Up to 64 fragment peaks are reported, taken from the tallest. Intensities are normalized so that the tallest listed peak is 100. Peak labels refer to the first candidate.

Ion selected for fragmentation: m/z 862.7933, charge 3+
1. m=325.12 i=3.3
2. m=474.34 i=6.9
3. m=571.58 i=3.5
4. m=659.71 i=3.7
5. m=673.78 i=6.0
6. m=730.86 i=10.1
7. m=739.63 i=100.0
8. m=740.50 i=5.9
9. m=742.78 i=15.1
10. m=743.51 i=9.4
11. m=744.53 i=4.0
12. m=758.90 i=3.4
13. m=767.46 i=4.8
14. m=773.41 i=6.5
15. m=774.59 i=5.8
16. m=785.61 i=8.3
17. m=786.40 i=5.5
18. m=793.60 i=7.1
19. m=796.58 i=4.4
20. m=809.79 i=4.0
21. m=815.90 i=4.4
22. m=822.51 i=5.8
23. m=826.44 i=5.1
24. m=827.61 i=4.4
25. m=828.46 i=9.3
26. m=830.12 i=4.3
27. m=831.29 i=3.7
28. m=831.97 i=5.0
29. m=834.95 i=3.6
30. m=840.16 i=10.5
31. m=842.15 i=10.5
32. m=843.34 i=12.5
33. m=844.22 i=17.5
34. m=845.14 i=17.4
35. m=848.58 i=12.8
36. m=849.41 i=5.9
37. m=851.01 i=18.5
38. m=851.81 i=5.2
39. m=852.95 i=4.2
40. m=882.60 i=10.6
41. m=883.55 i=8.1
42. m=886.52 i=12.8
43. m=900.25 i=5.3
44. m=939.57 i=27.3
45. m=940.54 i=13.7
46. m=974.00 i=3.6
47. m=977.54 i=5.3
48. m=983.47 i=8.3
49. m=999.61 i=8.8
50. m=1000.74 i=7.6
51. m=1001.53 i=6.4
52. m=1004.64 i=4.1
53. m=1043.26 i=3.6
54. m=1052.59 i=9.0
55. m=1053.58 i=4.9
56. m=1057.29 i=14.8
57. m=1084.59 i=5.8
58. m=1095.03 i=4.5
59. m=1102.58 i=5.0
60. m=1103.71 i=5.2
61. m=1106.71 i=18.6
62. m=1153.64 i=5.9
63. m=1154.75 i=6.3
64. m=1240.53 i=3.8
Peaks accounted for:
ion	m/z
y4+	474.34
y7+ +DAI	773.41
y8+ +I	886.52
y9+ +I	999.61
y13++	742.78
y14++ +T	793.60
b12+	1102.58
b14++ +PM[Oxidation]	673.78
b15++ +L	730.86
b17++ +QI	851.01
b21++	1057.29
b22++ +V	1106.71
b11-H2O+	983.47
b12-H2O+	1084.59
b16-H2O++	785.61
b17-H2O++	842.15
Likeliest peptide: NIGM[Oxidation]IAGGTGITPM[Oxidation]LQIIDAIVNNK
How sure: 90%
Formula: C111H192N30O36S2 | Matched intensity: 28% | Backbone bonds with an ion: 9 of 24 | Observed mass: 2585.358 Da

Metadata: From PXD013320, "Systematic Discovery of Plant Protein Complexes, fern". The sample is from Ceratopteris richardii. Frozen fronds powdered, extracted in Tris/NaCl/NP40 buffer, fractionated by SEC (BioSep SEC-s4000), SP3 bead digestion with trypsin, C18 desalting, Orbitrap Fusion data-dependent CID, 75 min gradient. Peptides were generated by digestion with trypsin. The instrument in this experiment was Orbitrap Fusion. Low-resolution MS/MS; allow 0.5 m/z on fragment masses.